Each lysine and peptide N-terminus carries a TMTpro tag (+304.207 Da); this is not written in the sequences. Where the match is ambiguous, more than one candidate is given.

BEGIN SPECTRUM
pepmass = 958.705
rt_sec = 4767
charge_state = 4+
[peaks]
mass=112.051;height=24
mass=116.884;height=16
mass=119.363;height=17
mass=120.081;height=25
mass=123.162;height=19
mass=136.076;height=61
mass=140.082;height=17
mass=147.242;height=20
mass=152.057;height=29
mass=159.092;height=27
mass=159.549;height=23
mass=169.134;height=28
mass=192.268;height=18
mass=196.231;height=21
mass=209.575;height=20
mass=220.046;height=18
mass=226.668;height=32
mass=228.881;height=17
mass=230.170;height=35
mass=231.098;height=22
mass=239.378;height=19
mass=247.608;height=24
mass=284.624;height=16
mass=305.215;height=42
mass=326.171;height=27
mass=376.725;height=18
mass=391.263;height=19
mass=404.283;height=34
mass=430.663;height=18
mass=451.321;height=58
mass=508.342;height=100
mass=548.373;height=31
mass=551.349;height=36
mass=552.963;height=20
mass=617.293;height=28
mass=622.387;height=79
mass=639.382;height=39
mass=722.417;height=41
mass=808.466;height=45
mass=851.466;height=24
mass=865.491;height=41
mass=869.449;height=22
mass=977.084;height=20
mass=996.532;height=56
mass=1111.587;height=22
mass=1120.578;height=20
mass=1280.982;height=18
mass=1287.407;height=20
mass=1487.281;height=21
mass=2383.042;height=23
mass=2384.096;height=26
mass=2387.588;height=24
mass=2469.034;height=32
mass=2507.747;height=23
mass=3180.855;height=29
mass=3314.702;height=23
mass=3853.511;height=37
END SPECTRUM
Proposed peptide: VFAWGMGTN(deam)YQLGTGQDEDAWSPVEM(ox)MGK selected as M+1 (35%); else VFAWGMGTNYQLGTGQDEDAWSPVEM(ox)MGK selected as M+2 (35%); else VFAWGMGTNYQ(deam)LGTGQDEDAWSPVEM(ox)MGK selected as M+1 (10%); else VFAWGMGTNYQLGTGQ(deam)DEDAWSPVEM(ox)MGK selected as M+1 (5%)
Peak identities, assuming the first:
imm. F: 120.081
imm. Y: 136.076
imm. W: 159.092
intact tag: 305.215
internal PVE: 326.171
b(1): 404.283
y(1): 451.321
y(2): 508.342
b(2): 551.349
b(3): 622.387
y(3): 639.382
y(4)-64: 722.417
b(4): 808.466
y(5)-64: 851.466
b(5): 865.491
b(6): 996.532
y(7): 1111.587

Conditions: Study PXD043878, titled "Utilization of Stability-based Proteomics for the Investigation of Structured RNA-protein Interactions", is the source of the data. The biological material was derived from Homo sapiens. Conditions of this sample: strain: LNCaP; material: nuclear lysate. Proteolysis was carried out with trypsin. Peptides were fragmented with HCD and the spectra were recorded on Orbitrap Exploris 480.